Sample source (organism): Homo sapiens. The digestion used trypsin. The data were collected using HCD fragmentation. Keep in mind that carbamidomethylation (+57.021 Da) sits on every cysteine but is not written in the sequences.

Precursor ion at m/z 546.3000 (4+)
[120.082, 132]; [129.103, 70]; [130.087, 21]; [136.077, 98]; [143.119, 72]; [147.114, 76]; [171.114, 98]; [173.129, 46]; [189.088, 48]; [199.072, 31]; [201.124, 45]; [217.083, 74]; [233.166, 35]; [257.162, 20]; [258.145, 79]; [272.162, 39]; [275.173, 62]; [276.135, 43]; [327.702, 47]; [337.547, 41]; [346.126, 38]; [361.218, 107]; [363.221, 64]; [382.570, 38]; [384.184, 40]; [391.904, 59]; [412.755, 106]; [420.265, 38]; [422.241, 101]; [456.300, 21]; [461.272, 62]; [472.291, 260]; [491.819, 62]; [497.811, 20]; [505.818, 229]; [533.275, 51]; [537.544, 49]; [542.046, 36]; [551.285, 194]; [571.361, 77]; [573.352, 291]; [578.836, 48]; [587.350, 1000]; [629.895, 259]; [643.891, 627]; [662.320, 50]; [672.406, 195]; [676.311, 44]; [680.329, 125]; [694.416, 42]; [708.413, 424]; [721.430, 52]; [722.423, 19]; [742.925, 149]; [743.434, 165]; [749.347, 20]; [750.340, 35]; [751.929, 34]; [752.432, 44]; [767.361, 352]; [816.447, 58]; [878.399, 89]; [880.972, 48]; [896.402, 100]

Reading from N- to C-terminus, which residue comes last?
K = lysine.

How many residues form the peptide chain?
17 amino acid residues.

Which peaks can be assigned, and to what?
120.08 -> imm(F), 129.10 -> b2++, 130.09 -> y1-NH3, 136.08 -> imm(Y), 147.11 -> y1, 189.09 -> ES-CO internal, 199.07 -> ES-H2O internal, 217.08 -> ES internal, 257.16 -> y2-H2O, 258.15 -> y2-NH3, 275.17 -> y2, 276.14 -> FQ internal, 337.55 -> b8+++, 346.13 -> ESE internal, 384.18 -> y6++, 391.90 -> b9+++, 422.24 -> y3, 505.82 -> b8++, 533.28 -> y4-H2O, 542.05 -> precursor-NH3++++, 551.29 -> y4, 578.84 -> b9-NH3++, 587.35 -> b9++, 643.89 -> b10++, 662.32 -> y5-H2O, 680.33 -> y5, 708.41 -> b11++, 742.93 -> b12-H2O++, 749.35 -> y6-H2O, 750.34 -> y6-NH3, 751.93 -> b12++, 752.43 -> b12++ 13C, 767.36 -> y6, 816.45 -> b13++, 878.40 -> y7-H2O, 880.97 -> b14++, 896.40 -> y7

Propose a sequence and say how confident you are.
KKRREQLAYLESEEFQK (firm)

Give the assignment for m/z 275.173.
The signal at m/z 275.173 is annotated y2: the last 2 residues (QK), charge 1+.

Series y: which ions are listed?
y1, y2, y3, y4, y5, y6 and y7.

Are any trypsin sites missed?
Yes, 4; the enzyme did not cut after K1, K2, R3 and R4.

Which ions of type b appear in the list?
b2, b8, b9, b10, b11, b12, b13 and b14.